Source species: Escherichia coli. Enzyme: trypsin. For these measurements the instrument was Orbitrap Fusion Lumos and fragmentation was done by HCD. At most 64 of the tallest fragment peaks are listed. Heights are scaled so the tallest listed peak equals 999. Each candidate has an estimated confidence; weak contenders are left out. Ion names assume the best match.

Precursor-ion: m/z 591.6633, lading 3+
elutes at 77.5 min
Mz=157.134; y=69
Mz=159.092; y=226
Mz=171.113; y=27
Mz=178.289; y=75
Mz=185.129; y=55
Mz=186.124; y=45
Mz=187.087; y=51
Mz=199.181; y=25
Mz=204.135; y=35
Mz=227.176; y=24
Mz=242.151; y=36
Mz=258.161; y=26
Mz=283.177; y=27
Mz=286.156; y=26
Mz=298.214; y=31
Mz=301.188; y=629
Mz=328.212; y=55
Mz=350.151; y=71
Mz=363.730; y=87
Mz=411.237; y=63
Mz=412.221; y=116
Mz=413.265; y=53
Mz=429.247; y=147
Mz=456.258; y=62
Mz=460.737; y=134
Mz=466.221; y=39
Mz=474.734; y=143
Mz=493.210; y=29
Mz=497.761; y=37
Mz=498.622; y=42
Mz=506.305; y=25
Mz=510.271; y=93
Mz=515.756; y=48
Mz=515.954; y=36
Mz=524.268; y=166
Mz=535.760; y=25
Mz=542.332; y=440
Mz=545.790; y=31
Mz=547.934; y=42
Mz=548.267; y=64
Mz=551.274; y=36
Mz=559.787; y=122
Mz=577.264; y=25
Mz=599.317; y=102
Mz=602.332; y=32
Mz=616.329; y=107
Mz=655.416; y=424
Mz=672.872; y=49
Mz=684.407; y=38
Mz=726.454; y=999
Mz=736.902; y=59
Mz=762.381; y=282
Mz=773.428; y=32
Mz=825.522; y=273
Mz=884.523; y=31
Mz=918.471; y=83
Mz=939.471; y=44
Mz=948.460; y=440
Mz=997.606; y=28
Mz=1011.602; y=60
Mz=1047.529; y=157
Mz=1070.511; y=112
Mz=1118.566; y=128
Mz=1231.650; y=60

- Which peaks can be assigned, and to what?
  - y2, 204.135
- y3, 301.188
- y4, 429.247
- y5, 542.332
- y6, 655.416
- y6++, 328.212
- y7, 726.454
- y7++, 363.730
- y8, 825.522
- y8++, 413.265
- y9, 1011.602
- y9++, 506.305
- b2, 186.124
- b5, 456.258
- b6, 599.317
- b7, 762.381
- b8, 948.460
- b8++, 474.734
- b9, 1047.529
- b9++, 524.268
- b10, 1118.566
- b10++, 559.787
- b11, 1231.650
- b11++, 616.329
- b12++, 672.872
- b13++, 736.902
- y3-H2O, 283.177
- y4-H2O, 411.237
- y4-NH3, 412.221
- b8-NH3++, 466.221
- b9-NH3++, 515.756
- b10-NH3++, 551.274
- int AL-CO, 157.134
- int VA, 171.113
- int AL, 185.129
- int LI-CO, 199.181
- int LI, 227.176
- int IQ, 242.151
- int WV-CO, 258.161
- int WV, 286.156
- int ALI, 298.214
- int YW, 350.151
- int E[+14.0157]YW, 493.210
- imm. W, 159.092

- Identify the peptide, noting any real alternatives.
  #1 GKGNVE[+14.0157]YWVALIQPGK	0.90

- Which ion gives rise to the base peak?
  m/z 726.454 corresponds to y7, i.e. the last 7 residues (ALIQPGK), charge 1+.

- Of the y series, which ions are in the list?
  y2, y3, y4, y5, y6, y7, y8 and y9.